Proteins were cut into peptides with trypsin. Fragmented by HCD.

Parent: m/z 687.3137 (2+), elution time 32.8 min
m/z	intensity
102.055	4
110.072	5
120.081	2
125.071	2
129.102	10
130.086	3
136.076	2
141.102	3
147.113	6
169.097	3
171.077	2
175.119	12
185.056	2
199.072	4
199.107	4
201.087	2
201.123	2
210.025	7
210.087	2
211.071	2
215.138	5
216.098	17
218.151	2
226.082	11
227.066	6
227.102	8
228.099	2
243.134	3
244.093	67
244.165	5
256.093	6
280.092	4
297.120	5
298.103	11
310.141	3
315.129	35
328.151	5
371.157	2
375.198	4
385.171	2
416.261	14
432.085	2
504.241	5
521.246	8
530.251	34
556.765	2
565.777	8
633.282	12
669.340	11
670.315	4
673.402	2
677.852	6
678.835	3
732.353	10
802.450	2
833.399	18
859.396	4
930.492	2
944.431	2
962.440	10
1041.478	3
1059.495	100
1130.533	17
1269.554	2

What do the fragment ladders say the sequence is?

The precursor sits at m/z 687.3137 with charge 2+, so the neutral mass is 1372.613 Da.

y-ion ladder, read starting at the C-terminus, from H2O plus a proton (19.018):
y1 175.119: +156.101 = R
y3 375.198: +200.079 = tentatively A + E, order unknown
y4 504.241: +129.043 = E
y5 633.282: +129.041 = E
y6 732.353: +99.071 = V
y7 833.399: +101.046 = T
y8 962.440: +129.041 = E
y9 1059.495: +97.055 = P
y10 1130.533: +71.038 = A
From the final y ion to the whole peptide (MH+): 243.09 = tentatively D + Q, or E + N, or G + W, order unknown

b ladder as read from the N-terminus, with a proton (1.007) as the base:
b2 244.093: +243.086 = tentatively D + Q, or E + N, or G + W, order unknown
b3 315.129: +71.036 = A

What the steps support is [243.086]APETVEE[200.079]R; they leave the rest open.

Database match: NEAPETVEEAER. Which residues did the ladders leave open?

- NE: calculated 243.086, observed 243.086
- AE: calculated 200.080, observed 200.079
Peptide mass: 1372.611 Da (calculated).

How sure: 99%
Peaks accounted for:
ion	m/z
y_1	175.119
y_3	375.198
y_4	504.241
y_5	633.282
y_6	732.353
y_7	833.399
y_8	962.440
y_9	1059.495
y_9++	530.251
y_10	1130.533
b_2	244.093
b_3	315.129
y_8-H2O	944.431
y_9-H2O	1041.478
y_9-H2O++	521.246
y_10-H2O++	556.765
b_2-H2O	226.082
b_2-NH3	227.066
b_3-H2O	297.120
b_3-NH3	298.103
a_2	216.098
internal AP-CO	141.102
internal AP	169.097
internal PE-CO	199.107
internal EA	201.087
internal TV	201.123
internal PE	227.102
internal PET-H2O	310.141
internal PET	328.151
immonium E	102.055